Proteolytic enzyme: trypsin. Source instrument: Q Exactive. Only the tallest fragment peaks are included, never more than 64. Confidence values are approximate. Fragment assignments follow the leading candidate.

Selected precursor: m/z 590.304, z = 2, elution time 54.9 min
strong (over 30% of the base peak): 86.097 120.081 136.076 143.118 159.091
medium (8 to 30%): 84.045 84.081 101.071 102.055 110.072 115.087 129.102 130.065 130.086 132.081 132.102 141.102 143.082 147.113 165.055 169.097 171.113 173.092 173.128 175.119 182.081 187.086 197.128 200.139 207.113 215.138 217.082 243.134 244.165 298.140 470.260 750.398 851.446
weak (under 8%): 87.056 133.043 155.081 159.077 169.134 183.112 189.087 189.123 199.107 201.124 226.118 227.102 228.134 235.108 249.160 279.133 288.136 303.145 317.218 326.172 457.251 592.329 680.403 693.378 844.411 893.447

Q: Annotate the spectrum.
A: {"y1": 147.113, "y3": 317.218, "y6": 592.329, "y7": 693.378, "y8": 750.398, "y9": 851.446, "b2": 143.082, "y1-H2O": 129.102, "y1-NH3": 130.086, "a2": 115.087, "imm K-NH3": 84.081, "imm L/I": 86.097, "imm W": 159.091}

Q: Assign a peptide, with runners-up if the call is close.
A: {"AAWTGTSTSGIK": "very high, 99%"}

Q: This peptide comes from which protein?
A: Activator of 90 kDa heat shock protein ATPase homolog 1 (ahsa1b, Q7SXN3), residues 87 to 98.

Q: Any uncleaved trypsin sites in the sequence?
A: None were missed.

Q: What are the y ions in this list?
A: y1, y3, y6, y7, y8 and y9.

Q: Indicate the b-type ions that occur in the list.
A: b2.